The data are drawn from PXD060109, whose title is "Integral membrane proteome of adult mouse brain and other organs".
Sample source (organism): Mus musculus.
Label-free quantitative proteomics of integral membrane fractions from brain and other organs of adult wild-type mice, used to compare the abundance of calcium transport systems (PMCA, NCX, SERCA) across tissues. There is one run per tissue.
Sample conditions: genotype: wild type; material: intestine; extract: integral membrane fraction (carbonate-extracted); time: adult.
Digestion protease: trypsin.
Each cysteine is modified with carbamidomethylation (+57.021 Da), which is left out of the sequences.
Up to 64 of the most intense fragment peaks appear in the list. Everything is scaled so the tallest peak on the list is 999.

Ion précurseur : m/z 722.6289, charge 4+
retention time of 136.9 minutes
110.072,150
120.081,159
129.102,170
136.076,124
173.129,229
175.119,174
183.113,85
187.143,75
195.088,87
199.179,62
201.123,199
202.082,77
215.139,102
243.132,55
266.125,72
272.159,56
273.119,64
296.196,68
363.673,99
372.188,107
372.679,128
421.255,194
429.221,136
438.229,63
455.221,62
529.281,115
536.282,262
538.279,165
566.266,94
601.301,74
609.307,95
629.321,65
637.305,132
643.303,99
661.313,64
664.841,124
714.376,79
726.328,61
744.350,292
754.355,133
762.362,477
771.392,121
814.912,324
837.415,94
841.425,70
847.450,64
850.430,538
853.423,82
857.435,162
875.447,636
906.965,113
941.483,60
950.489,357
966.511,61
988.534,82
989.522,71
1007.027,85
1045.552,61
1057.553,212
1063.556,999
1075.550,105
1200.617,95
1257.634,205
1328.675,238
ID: KQDTTSTIISIASNVAGHPLVW(+31.99)DFVR
Reliability: 0.90
Other possibilities: none
Precursor mass error: -0.4 ppm
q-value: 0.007
Order not shown by the fragments: K1-D3, T4-S6, F24-V25
Annotation: y8 at 1063.556, b8 at 875.447, y15++ at 850.430, b7 at 762.362, y17++ at 950.489, y14++ at 814.912, b7-H2O at 744.350, y4 at 536.282, y11 at 1328.675, int(IS-CO) at 173.129, b10-H2O at 1057.553, y10 at 1257.634, int(IS) at 201.123, y3 at 421.255, y1 at 175.119, b10++ at 538.279, b8-H2O at 857.435, b2-H2O++ at 120.081, imm H at 110.072, b8-H2O++ at 429.221, y5 at 754.355, b7-H2O++ at 372.679, y11++ at 664.841, y13++ at 771.392, b10-H2O++ at 529.281, y16++ at 906.965, b3 at 372.188, int(TI) at 215.139, b6-H2O at 643.303, y9 at 1200.617, int(GH) at 195.088, y18++ at 1007.027, int(IS-H2O) at 183.113, b9 at 988.534, y6 at 853.423, y12++ at 714.376, int(SN) at 202.082, int(TI-CO) at 187.143, int(AGH) at 266.125, y15-H2O++ at 841.425, y10++ at 629.321, int(ASN) at 273.119, a8 at 847.450, b6 at 661.313, b8++ at 438.229, b4-H2O at 455.221, y8-H2O at 1045.552, y7 at 966.511, y17-H2O++ at 941.483, int(SIA) at 272.159